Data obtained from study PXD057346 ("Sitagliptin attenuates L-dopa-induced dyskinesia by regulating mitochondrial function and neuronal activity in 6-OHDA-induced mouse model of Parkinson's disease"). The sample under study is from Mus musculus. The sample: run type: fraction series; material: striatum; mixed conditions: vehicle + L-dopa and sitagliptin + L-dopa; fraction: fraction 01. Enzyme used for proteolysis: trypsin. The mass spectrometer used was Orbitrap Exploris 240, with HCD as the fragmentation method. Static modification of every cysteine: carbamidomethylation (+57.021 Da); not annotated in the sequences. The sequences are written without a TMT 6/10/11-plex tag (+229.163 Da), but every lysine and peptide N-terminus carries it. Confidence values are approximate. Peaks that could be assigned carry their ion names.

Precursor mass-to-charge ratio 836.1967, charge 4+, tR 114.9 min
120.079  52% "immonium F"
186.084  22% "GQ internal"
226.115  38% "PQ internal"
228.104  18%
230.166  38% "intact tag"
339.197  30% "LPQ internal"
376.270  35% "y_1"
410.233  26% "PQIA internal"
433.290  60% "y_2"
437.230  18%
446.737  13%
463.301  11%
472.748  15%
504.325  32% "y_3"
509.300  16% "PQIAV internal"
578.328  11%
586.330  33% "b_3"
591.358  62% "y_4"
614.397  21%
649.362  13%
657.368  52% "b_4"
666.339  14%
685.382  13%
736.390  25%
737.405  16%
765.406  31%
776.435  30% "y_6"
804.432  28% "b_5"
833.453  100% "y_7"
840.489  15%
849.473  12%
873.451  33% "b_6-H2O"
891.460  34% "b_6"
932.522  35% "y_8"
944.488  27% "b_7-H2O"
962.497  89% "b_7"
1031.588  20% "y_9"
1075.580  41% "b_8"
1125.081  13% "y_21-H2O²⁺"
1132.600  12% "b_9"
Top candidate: LQDAFSAIGQNADLDLPQIAVVGGQSAGK - 0.99
Molecular formula: C141[13C]8H243N37[15N]2O47 | Monoisotopic mass: 3340.8033 Da | Precursor error: -13.6 ppm | Share of listed intensity explained: 80% | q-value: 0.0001 | From protein: Dynamin-1 (Dnm1, P39053) | Location: 16-44